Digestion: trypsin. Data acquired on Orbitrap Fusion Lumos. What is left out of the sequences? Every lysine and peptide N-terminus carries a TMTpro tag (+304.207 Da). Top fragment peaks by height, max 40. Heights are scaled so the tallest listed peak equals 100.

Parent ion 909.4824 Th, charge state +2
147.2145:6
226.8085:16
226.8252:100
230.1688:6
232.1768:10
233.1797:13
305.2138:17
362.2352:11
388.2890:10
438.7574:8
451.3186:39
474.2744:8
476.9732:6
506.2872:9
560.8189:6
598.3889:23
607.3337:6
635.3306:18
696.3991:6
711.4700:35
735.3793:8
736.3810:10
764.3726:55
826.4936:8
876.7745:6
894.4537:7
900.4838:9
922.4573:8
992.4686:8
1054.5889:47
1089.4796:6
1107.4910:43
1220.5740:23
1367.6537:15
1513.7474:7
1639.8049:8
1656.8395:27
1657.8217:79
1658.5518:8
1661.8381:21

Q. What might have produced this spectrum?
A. GGSEEPMDLFK (0.99)

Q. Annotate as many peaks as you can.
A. 305.2138 whole tag; 362.2352 b1+; 451.3186 y1+; 506.2872 b3+; 598.3889 y2+; 607.3337 a4+; 635.3306 b4+; 711.4700 y3+; 736.3810 a5+; 764.3726 b5+; 826.4936 y4+; 900.4838 p-H2O++; 992.4686 b7+; 1054.5889 y6+; 1089.4796 b8-H2O+; 1107.4910 b8+; 1220.5740 b9+; 1367.6537 b10+

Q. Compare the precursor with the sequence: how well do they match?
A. -1.3 ppm, based on a calculated m/z of 909.4836.